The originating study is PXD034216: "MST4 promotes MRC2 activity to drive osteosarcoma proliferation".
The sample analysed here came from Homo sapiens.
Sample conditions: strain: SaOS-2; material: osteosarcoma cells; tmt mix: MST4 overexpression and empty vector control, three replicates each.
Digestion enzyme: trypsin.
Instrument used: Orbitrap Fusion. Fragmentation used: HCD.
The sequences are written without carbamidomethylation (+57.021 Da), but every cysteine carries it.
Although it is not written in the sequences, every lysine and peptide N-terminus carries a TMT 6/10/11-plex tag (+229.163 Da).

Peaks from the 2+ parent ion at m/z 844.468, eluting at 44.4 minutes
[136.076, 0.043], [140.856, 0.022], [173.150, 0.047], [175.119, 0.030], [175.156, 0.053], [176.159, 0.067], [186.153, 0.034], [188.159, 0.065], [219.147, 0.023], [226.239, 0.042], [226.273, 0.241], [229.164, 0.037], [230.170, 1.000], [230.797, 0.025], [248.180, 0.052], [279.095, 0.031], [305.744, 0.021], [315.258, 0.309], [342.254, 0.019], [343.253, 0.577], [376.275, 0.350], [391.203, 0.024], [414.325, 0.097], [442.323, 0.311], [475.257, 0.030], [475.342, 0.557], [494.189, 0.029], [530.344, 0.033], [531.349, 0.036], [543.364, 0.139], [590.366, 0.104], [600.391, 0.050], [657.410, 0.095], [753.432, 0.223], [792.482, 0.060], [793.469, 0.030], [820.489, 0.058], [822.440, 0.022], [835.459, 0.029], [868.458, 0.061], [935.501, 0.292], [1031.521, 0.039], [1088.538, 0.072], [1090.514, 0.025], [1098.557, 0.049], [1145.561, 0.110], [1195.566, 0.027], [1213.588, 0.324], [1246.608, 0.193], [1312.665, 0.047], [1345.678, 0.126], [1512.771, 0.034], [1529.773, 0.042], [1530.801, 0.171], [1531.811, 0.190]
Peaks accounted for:
230.170	whole tag
343.253	b1
475.342	y2
376.275	y1
1213.588	b9
442.323	b2
315.258	a1
935.501	b7
753.432	y4
1246.608	y9
543.364	b3
1345.678	y10
1145.561	y8
590.366	y3
414.325	a2
657.410	b5
1088.538	y7
868.458	y5
600.391	b4
1098.557	b8
1312.665	b10
136.076	immonium Y
1031.521	y6
279.095	YD internal
835.459	prec-H2O²⁺
1195.566	b9-H2O
Likeliest peptide: LVTGGYDYDVK
Certainty: confident, 99%
Close rivals: nothing close
Mods: only the fixed ones
Formula: C72[13C]8H124N14[15N]2O23
Monoisotopic mass: 1686.9234 Da
Bond coverage: 10 of 10
Source protein: WD repeat-containing protein 70 (WDR70, Q9NW82)
Protein positions: 197-207
Measured neutral mass: 1686.921 Da
Residues the ladder does not order: none